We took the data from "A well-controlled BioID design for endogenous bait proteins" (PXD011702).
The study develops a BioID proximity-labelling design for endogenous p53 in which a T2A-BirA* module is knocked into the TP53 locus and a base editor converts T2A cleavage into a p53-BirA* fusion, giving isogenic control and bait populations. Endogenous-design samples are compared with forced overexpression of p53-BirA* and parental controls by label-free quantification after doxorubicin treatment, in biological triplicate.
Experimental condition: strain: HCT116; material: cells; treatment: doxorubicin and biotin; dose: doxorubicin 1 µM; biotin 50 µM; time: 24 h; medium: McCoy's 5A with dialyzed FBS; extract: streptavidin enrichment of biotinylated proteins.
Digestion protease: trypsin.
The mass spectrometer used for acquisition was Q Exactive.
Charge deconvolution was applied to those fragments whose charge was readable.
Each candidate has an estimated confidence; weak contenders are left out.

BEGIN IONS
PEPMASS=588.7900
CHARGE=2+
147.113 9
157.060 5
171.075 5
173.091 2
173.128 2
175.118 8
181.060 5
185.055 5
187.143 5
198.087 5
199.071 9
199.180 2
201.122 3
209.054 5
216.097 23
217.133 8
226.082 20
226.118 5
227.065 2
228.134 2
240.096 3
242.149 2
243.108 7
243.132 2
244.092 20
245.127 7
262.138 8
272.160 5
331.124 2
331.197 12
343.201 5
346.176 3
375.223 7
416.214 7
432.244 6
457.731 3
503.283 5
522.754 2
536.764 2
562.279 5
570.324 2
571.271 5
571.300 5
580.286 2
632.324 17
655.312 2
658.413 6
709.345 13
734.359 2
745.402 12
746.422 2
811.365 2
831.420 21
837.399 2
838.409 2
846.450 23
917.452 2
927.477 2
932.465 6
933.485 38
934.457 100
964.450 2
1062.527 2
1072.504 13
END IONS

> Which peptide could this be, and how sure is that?
  NESTIEQIDK, 99%

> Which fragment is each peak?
{"y1": 147.113, "y2": 262.138, "y3": 375.223, "y4": 503.283, "y5": 632.324, "y6": 745.402, "y7": 846.450, "y8": 933.485, "y9": 1062.527, "b2": 244.092, "b3": 331.124, "y9-H2O++": 522.754, "b2-H2O": 226.082, "b2-NH3": 227.065, "a2": 216.097, "precursor-NH3++": 580.286}

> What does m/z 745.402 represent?
That's y6 at m/z 745.402, in other words the last 6 residues (IEQIDK), charge 1+.

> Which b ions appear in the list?
b2 and b3.